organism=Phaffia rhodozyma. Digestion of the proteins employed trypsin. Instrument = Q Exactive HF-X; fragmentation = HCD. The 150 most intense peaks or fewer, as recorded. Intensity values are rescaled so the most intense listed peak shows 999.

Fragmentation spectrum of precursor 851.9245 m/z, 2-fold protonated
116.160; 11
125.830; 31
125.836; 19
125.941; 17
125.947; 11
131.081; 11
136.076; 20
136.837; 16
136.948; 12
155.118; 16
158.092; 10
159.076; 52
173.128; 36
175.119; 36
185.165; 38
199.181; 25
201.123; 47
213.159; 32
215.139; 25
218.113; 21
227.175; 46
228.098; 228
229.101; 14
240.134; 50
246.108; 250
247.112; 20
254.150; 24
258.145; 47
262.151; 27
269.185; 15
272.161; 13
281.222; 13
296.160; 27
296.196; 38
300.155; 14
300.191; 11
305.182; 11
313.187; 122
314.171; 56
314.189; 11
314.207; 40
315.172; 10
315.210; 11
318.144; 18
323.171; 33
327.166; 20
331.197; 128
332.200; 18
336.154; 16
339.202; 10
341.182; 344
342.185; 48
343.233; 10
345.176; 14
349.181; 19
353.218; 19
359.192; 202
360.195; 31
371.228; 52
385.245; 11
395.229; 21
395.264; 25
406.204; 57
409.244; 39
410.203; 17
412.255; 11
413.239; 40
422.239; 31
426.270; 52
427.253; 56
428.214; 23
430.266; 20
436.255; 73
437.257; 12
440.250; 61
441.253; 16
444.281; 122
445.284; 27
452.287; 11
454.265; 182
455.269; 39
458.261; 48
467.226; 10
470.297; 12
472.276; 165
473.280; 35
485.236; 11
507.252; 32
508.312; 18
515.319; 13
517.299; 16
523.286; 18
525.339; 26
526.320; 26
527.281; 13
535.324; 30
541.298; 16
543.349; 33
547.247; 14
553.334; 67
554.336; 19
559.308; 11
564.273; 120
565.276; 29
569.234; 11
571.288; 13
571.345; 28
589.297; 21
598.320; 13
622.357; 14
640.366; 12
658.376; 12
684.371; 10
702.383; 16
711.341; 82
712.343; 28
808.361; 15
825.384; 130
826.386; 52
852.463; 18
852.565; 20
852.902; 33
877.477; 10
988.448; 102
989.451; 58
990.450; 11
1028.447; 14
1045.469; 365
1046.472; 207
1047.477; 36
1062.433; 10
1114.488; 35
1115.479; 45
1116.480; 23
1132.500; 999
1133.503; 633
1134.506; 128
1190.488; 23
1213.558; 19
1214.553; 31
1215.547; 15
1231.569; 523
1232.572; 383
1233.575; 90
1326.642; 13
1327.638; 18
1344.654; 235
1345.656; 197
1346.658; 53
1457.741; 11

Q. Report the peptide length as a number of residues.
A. It has 17 residues.

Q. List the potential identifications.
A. TGSILVSGYNFGTGSSR, 99%

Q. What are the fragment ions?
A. 175.12 y1+ | 262.15 y2+ | 349.18 y3+ | 406.20 y4+ | 507.25 y5+ | 564.27 y6+ | 711.34 y7+ | 825.38 y8+ | 988.45 y9+ | 1045.47 y10+ | 1132.50 y11+ | 1231.57 y12+ | 1344.65 y13+ | 1457.74 y14+ | 159.08 b2+ | 246.11 b3+ | 359.19 b4+ | 472.28 b5+ | 571.35 b6+ | 658.38 b7+ | 158.09 y1-NH3+ | 547.25 y6-NH3+ | 808.36 y8-NH3+ | 1028.45 y10-NH3+ | 1114.49 y11-H2O+ | 1115.48 y11-NH3+ | 1213.56 y12-H2O+ | 1214.55 y12-NH3+ | 1326.64 y13-H2O+ | 1327.64 y13-NH3+ | 228.10 b3-H2O+ | 341.18 b4-H2O+ | 454.27 b5-H2O+ | 553.33 b6-H2O+ | 640.37 b7-H2O+ | 131.08 a2+ | 218.11 a3+ | 331.20 a4+ | 444.28 a5+ | 543.35 a6+ | 173.13 SI-CO internal | 185.17 LV-CO internal | 199.18 IL-CO internal | 201.12 SI internal | 213.16 LV internal | 227.18 IL internal | 240.13 GSI-H2O internal | 258.15 GSI internal | 296.20 SIL-H2O internal | 300.19 LVS internal | 314.21 SIL internal | 371.23 GSIL internal | 136.08 imm. Y | 229.10 b3-H2O+ isotope | 247.11 b3+ isotope | 315.21 SIL internal isotope | 332.20 a4+ isotope | 342.19 b4-H2O+ isotope | 360.20 b4+ isotope | 445.28 a5+ isotope | 455.27 b5-H2O+ isotope | 473.28 b5+ isotope | 554.34 b6-H2O+ isotope | 565.28 y6+ isotope | 712.34 y7+ isotope | 826.39 y8+ isotope | 989.45 y9+ isotope | 990.45 y9+ 2nd isotope | 1046.47 y10+ isotope | 1047.48 y10+ 2nd isotope | 1116.48 y11-NH3+ isotope | 1133.50 y11+ isotope | 1134.51 y11+ 2nd isotope | 1215.55 y12-NH3+ isotope | 1232.57 y12+ isotope | 1233.58 y12+ 2nd isotope | 1345.66 y13+ isotope | 1346.66 y13+ 2nd isotope